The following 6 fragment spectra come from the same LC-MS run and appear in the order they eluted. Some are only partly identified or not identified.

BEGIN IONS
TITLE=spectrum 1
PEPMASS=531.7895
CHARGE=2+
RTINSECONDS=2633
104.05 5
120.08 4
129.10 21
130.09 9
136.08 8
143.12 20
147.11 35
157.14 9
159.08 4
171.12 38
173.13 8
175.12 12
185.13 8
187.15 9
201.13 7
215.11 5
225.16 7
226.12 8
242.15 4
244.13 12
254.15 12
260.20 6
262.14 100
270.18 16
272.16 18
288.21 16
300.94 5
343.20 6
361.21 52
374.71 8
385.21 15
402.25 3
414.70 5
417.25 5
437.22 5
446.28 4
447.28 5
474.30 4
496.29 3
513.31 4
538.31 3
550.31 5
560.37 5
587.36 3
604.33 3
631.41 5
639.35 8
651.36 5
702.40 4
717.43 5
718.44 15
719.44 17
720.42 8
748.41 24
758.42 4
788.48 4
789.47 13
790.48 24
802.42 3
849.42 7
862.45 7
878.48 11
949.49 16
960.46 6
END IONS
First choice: ISNPTIFS[Formyl]R
Reliability: uncertain, 40%
Ion assignments: 175.12 -> y_1; 437.22 -> y_3; 550.31 -> y_4; 651.36 -> y_5; 748.41 -> y_6; 374.71 -> y_6++; 862.45 -> y_7; 949.49 -> y_8; 201.13 -> b_2; 173.13 -> a_2; 120.08 -> F immonium

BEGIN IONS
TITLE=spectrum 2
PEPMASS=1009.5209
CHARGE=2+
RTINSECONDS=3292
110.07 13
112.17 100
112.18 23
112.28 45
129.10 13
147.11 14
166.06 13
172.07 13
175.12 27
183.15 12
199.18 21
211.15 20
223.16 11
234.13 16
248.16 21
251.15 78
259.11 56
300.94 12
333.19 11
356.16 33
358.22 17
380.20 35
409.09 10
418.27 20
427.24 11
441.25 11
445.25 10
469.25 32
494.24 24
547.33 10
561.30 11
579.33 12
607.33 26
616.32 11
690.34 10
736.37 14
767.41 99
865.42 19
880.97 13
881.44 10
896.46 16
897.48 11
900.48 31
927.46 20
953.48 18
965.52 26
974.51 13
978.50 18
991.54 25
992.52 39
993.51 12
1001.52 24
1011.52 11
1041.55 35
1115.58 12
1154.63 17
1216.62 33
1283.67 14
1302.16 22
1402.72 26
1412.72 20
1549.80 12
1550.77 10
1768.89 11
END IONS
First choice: [Carbamidomethyl]-SNPLFSVTNTPIEAEDVK
Reliability: favoured, 70%
Ion assignments: 147.11 -> y_1; 561.30 -> y_5; 690.34 -> y_6; 900.48 -> y_8; 1001.52 -> y_9; 1115.58 -> y_10; 1216.62 -> y_11; 1402.72 -> y_13; 1549.80 -> y_14; 259.11 -> b_2; 356.16 -> b_3; 469.25 -> b_4; 616.32 -> b_5; 129.10 -> y_1-H2O; 441.25 -> a_4; 358.22 -> internal-PLF; 445.25 -> internal-PLFS

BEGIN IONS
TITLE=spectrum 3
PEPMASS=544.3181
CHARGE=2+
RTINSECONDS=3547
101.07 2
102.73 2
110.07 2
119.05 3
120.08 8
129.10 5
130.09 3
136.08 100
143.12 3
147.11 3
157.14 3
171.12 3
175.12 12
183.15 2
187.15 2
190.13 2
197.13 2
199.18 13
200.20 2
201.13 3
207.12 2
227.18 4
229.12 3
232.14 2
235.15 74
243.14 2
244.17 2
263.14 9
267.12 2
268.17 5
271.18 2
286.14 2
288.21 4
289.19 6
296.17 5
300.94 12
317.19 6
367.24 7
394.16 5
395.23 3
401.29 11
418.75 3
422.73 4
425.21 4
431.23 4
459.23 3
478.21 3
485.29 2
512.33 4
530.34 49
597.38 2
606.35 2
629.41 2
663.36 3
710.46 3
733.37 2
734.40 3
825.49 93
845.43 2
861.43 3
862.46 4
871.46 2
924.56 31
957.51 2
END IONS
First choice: YVN[Ammonia-loss]VVELLR
Reliability: favoured, 75%
Ion assignments: 175.12 -> y_1; 288.21 -> y_2; 401.29 -> y_3; 530.34 -> y_4; 629.41 -> y_5; 825.49 -> y_7; 924.56 -> y_8; 263.14 -> b_2; 459.23 -> b_4; 271.18 -> y_2-NH3; 512.33 -> y_4-H2O; 710.46 -> y_6-H2O; 235.15 -> a_2; 431.23 -> a_4; 199.18 -> internal-LL-CO; 201.13 -> internal-VE-CO; 227.18 -> internal-LL; 229.12 -> internal-VE; 243.14 -> internal-EL; 296.17 -> internal-VN[Ammonia-loss]V; 395.23 -> internal-VN[Ammonia-loss]VV; 425.21 -> internal-N[Ammonia-loss]VVE; 136.08 -> Y immonium

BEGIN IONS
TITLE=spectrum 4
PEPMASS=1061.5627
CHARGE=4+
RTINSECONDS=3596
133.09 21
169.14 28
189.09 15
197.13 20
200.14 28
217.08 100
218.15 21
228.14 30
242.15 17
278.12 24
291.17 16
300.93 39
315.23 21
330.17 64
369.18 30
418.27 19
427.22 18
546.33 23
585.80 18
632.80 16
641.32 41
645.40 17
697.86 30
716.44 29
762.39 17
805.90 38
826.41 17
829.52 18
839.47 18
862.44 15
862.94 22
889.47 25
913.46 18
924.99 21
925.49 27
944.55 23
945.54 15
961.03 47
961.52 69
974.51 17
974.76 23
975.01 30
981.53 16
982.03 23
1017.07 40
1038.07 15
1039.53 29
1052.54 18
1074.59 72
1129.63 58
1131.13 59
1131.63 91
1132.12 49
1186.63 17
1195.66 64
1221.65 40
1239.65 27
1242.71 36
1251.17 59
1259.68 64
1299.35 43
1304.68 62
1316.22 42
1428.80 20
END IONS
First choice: TDIPVGDLKDNEANQLQELDNQLAQHVIGQDIAVQTVAK with an M+2 precursor
Reliability: probable, 90%
Mods: none; Matched intensity: 60%; Protein: ATP-dependent Clp protease ATP-binding subunit (KII88_03160, A0AB35FY37); Protein positions: 368-406
Ion assignments: 218.15 -> y_2; 418.27 -> y_4; 546.33 -> y_5; 645.40 -> y_6; 716.44 -> y_7; 829.52 -> y_8; 944.55 -> y_9; 1129.63 -> y_11; 1242.71 -> y_12; 839.47 -> y_16++; 1017.07 -> y_19++; 1074.59 -> y_20++; 1131.13 -> y_21++; 1195.66 -> y_22++; 1259.68 -> y_23++; 1316.22 -> y_24++; 1304.68 -> y_36+++; 217.08 -> b_2; 330.17 -> b_3; 427.22 -> b_4; 805.90 -> b_15++; 862.44 -> b_16++; 200.14 -> y_2-H2O; 1186.63 -> y_22-H2O++; 1251.17 -> y_23-NH3++; 189.09 -> a_2; 169.14 -> internal-PV-CO; 197.13 -> internal-PV; 228.14 -> internal-VQ; 242.15 -> internal-QL; 369.18 -> internal-PVGD; 862.94 -> b_16++ M+1; 1131.63 -> y_21++ M+1

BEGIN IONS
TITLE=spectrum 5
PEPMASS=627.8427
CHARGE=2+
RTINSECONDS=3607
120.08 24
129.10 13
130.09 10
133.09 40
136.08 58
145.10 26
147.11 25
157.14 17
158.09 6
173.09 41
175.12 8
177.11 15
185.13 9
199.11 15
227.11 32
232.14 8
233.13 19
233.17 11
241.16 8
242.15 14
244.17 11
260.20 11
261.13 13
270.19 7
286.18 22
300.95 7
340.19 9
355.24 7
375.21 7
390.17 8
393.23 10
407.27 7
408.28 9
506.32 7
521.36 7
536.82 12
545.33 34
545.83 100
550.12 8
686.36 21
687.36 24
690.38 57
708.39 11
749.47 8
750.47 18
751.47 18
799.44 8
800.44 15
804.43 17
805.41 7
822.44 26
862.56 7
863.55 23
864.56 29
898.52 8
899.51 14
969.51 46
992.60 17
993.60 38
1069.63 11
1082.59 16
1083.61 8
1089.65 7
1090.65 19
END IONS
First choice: TAIFNW[Oxidation]LFAR
Reliability: probable, 90%
Mods: oxidation on W6; Mass error: +12.1 ppm; Matched intensity: 22%
Ion assignments: 175.12 -> y_1; 393.23 -> y_3; 506.32 -> y_4; 708.39 -> y_5; 822.44 -> y_6; 969.51 -> y_7; 1082.59 -> y_8; 173.09 -> b_2; 286.18 -> b_3; 158.09 -> y_1-NH3; 805.41 -> y_6-NH3; 145.10 -> a_2; 375.21 -> internal-IFN; 120.08 -> F immonium

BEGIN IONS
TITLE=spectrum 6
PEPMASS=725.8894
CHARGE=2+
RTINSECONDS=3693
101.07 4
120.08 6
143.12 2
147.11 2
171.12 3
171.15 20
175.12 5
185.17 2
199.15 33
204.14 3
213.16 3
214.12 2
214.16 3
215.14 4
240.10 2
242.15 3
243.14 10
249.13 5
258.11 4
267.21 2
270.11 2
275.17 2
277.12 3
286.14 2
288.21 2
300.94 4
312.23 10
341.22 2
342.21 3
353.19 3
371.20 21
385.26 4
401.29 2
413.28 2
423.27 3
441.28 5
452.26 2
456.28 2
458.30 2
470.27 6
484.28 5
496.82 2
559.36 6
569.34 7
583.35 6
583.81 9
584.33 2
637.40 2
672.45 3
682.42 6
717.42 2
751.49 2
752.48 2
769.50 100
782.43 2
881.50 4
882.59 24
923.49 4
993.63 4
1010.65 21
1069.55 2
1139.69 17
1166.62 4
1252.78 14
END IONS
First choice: LETGFYRRGSHK
Reliability: outside chance, 30%
Ion assignments: 147.11 -> y_1; 584.33 -> y_5; 452.26 -> y_7++; 243.14 -> b_2; 215.14 -> a_2; 120.08 -> F immonium

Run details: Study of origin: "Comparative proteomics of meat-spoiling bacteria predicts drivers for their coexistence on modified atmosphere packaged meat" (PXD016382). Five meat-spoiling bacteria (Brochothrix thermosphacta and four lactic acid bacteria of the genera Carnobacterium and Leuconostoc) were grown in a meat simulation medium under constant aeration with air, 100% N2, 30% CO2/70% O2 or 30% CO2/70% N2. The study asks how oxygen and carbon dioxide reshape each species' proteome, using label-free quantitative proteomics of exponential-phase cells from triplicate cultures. Recorded for this sample: material: bacterial cells; medium: meat simulation medium; time: exponential growth phase. Protein cleavage by trypsin. Acquisition details: instrument Q Exactive HF-X, fragmentation HCD.